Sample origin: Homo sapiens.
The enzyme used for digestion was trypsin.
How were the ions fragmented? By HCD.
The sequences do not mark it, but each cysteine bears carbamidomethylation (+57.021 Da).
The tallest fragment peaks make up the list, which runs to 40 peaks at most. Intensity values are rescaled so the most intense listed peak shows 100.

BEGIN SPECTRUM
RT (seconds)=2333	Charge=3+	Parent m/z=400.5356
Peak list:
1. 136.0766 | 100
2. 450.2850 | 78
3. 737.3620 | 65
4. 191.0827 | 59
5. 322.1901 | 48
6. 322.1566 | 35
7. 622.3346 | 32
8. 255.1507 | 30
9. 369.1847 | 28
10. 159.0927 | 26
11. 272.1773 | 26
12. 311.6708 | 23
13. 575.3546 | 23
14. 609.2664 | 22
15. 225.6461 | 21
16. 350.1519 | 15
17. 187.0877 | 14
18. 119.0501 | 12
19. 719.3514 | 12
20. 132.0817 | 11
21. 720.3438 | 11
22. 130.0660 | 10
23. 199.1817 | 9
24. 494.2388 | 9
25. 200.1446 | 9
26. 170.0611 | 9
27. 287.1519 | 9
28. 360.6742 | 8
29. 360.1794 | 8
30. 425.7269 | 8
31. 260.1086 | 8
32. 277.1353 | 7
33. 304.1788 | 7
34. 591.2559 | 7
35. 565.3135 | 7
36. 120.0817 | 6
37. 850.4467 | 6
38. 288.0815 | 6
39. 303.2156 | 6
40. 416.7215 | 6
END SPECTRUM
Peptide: YWLN[Deamidated]GDFRK
Confidence: 0.99
Molecular formula: C57H78N14O15
Calculated monoisotopic mass: 1198.5771 Da
Error: +6.5 ppm
Matched intensity: 60%
Cleavages seen: 6 of 8
From protein: Hepatitis A virus cellular receptor 2 (HAVCR2, Q8TDQ0)
Location: 82-90
Precursor neutral mass: 1198.585 Da
Assignments: imm(Y) (136.0766); y3 (450.2850); y6 (737.3620); a2 (322.1566); y5 (622.3346); y6++ (369.1847); imm(W) (159.0927); y5++ (311.6708); y3++ (225.6461); b2 (350.1519); y6-H2O (719.3514); y6-NH3++ (360.6742); y6-H2O++ (360.1794); y7++ (425.7269); internal FR (304.1788); y4 (565.3135); imm(F) (120.0817); y7 (850.4467); y2 (303.2156); y7-H2O++ (416.7215)